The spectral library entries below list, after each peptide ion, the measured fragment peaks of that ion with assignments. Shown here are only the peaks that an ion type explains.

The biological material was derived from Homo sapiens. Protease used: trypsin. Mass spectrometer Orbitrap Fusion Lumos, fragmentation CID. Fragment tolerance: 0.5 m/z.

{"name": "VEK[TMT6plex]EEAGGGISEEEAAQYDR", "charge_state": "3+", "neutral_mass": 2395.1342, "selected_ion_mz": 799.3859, "peaks": [[290.05, 15, "y2+"], [453.14, 50, "y3+"], [454.14, 16, "y3+ isotope"], [543.92, 18, "b9++"], [581.21, 56, "y4+"], [582.22, 23, "y4+ isotope"], [586.20, 22, "b3+"], [591.41, 19, "b10-H2O++"], [599.39, 13, "y10++"], [600.51, 83, "b10++"], [634.99, 14, "b11-H2O++"], [644.03, 35, "b11++"], [652.28, 62, "y5+"], [653.30, 20, "y5+ isotope"], [708.37, 39, "b12++"], [723.21, 34, "y6+"], [741.48, 16, "y14++"], [772.99, 48, "b13++"], [777.06, 10, "y15++"], [837.55, 50, "b14++"], [844.34, 23, "b5+"], [852.37, 34, "y7+"], [853.41, 15, "y7+ isotope"], [873.12, 71, "b15++"], [899.54, 20, "b16-H2O++"], [908.69, 71, "b16++"], [915.53, 11, "b6+"], [963.65, 25, "b17-H2O++"], [972.67, 100, "b17++"], [981.39, 37, "y8+"], [1054.44, 34, "b18++"], [1110.44, 29, "y9+"], [1111.66, 51, "b19++"], [1179.47, 10, "y10-H2O+"], [1197.51, 70, "y10+"], [1198.51, 67, "y10+ isotope"]]}
Probability: 99%

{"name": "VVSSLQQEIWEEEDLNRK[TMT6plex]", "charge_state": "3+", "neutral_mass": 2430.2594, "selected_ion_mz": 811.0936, "peaks": [[286.14, 2, "b3+"], [380.28, 2, "y4++"], [468.35, 4, "b5-H2O+"], [486.25, 4, "b5+"], [487.35, 1, "b5+ isotope"], [566.84, 9, "y7++"], [614.32, 3, "b6+"], [631.38, 11, "y8++"], [724.53, 36, "y9++"], [739.24, 11, "y16-H2O+++"], [745.19, 52, "y16+++"], [781.05, 23, "y10++"], [845.58, 26, "y11++"], [871.33, 2, "b8+"], [909.59, 45, "y12++"], [964.78, 18, "y13-H2O++"], [973.70, 60, "y13++"], [984.56, 4, "b9+"], [1030.20, 17, "y14++"], [1073.77, 29, "y15++"], [1117.28, 100, "y16++"]]}
Probability: 99%

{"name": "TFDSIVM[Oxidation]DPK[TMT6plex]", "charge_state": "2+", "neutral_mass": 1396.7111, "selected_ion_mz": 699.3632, "peaks": [[221.09, 5, "a2+"], [364.02, 9, "b3+"], [376.28, 4, "y1+"], [433.16, 5, "b4-H2O+"], [451.23, 5, "b4+"], [473.31, 100, "y2+"], [474.34, 14, "y2+ isotope"], [517.95, 10, "y7++"], [546.16, 25, "b5-H2O+"], [547.15, 4, "b5-H2O+ isotope"], [564.24, 19, "b5+"], [575.39, 8, "y8++"], [588.28, 45, "y3+"], [589.37, 4, "y3+ isotope"], [645.24, 20, "b6-H2O+"], [663.36, 14, "b6+"], [664.28, 6, "b6+ isotope"], [690.48, 15, "p-H2O++"], [735.37, 56, "y4+"], [736.36, 9, "y4+ isotope"], [792.33, 15, "b7-H2O+"], [810.48, 14, "b7+"], [834.41, 98, "y5+"], [835.41, 22, "y5+ isotope"], [907.43, 8, "b8-H2O+"], [925.42, 48, "b8+"], [926.41, 7, "b8+ isotope"], [947.57, 8, "y6+"], [1034.57, 10, "y7+"]]}
Probability: 99%

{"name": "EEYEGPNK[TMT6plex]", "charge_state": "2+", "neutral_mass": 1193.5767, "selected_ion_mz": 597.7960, "peaks": [[259.07, 4, "b2+"], [376.10, 25, "y1+"], [387.31, 12, "y5++"], [404.08, 18, "b3-H2O+"], [422.03, 7, "b3+"], [468.78, 51, "y6++"], [490.22, 5, "y2+"], [533.07, 21, "b4-H2O+"], [534.14, 5, "b4-H2O+ isotope"], [551.16, 14, "b4+"], [552.26, 5, "b4+ isotope"], [587.27, 54, "y3+"], [588.70, 47, "p-H2O++"], [608.13, 5, "b5+"], [644.35, 100, "y4+"], [645.29, 15, "y4+ isotope"], [755.38, 3, "y5-H2O+"], [773.33, 17, "y5+"], [774.33, 4, "y5+ isotope"], [801.15, 4, "b7-H2O+"], [819.32, 8, "b7+"]]}
Probability: 99%